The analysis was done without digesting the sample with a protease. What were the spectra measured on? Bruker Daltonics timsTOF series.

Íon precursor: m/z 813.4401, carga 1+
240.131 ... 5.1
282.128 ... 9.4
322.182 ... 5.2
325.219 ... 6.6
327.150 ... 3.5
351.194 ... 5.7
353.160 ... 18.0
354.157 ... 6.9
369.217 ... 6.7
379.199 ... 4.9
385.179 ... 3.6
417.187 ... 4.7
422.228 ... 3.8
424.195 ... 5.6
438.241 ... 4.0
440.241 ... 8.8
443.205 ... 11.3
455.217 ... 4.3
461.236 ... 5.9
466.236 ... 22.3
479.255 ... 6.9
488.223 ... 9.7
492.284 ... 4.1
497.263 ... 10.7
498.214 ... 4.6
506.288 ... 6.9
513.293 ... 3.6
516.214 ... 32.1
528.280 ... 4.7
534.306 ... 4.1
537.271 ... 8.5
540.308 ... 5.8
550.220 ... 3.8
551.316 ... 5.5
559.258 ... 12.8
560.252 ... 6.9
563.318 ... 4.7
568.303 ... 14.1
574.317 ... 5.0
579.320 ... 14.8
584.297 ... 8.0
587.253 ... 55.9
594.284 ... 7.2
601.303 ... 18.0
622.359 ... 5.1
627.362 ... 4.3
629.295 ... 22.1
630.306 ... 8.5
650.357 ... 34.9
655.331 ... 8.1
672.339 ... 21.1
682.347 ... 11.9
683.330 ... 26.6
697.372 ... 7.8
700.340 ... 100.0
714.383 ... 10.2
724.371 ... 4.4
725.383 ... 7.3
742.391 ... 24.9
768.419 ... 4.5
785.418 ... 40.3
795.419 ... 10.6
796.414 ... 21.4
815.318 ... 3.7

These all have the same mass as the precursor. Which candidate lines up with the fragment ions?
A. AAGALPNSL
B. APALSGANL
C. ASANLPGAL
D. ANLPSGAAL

It is B, APALSGANL. Count the b and y ions that match: 2 for A, 8 for B, 2 for C and 2 for D.

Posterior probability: 99%
Assigned peaks:
742.391  y8
796.414  prec-NH3
568.303  b7
682.347  b8
443.205  y5-H2O
497.263  b6
795.419  prec-H2O
440.241  b5
725.383  y8-NH3
479.255  b6-H2O
461.236  y5
540.308  a7
240.131  b3
574.317  y6
724.371  y8-H2O
627.362  y7-H2O
422.228  b5-H2O